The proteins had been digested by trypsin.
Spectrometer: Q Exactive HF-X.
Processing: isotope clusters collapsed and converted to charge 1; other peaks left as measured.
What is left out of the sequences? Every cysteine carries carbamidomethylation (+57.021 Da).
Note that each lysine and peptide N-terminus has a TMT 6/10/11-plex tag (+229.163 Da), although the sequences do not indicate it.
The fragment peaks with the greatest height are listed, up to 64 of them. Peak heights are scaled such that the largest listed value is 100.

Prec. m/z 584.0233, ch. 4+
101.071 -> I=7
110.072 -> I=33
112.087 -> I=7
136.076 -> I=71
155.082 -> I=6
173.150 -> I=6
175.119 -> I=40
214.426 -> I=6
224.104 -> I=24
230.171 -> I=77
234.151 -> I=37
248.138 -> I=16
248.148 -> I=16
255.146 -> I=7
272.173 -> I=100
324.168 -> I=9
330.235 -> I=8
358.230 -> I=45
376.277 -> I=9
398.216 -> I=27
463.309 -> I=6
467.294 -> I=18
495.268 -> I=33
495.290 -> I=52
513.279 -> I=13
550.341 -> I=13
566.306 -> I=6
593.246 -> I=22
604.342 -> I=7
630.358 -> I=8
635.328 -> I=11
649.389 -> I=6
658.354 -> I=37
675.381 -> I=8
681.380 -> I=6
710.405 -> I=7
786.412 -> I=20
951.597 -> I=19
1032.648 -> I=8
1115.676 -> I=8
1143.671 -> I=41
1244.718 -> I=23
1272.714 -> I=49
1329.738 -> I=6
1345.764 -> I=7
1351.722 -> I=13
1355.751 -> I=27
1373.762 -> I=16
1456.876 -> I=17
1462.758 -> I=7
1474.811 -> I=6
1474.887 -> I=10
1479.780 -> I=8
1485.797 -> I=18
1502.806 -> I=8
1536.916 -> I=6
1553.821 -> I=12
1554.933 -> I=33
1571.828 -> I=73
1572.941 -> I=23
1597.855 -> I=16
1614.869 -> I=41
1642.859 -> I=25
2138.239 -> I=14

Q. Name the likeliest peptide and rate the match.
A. QHYQKETES(+79.97)APGS(+79.97)PR
Confidence: 0.95
Lower-ranked matches: none

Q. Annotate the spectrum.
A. {"imm. Q": 101.07, "imm. H": 110.07, "imm. R-NH3": 112.09, "imm. Y": 136.08, "int(PG)": 155.08, "y1": 175.12, "intact tag": 230.17, "y5-H3PO4^2": 248.14, "b2^2": 248.15, "y2-NH3": 255.15, "y2": 272.17, "a1": 330.24, "b1": 358.23, "y4-H3PO4": 398.22, "a2": 467.29, "y5-H3PO4": 495.27, "b2": 495.29, "y6-H3PO4": 566.31, "y5": 593.25, "a3": 630.36, "int(YQK)": 649.39, "b3": 658.35, "b4": 786.41, "a5": 1115.68, "b5": 1143.67, "a6": 1244.72, "b6": 1272.71, "a7": 1345.76, "b7-H2O": 1355.75, "b7": 1373.76, "a8": 1474.81, "b8": 1502.81, "b9-H3PO4": 1571.83, "b10-H3PO4": 1642.86}

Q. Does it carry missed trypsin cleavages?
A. The chain stayed uncut after K5, which makes 1.

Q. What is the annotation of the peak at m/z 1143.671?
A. m/z 1143.671 is identified as b5, representing the first 5 residues (QHYQK), charge 1+.

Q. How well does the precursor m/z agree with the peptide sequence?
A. Since the calculated m/z is 584.0237, the error works out to -0.6 ppm.

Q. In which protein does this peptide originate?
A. La-related protein 1 (LARP1, Q6PKG0), residues 509 to 523.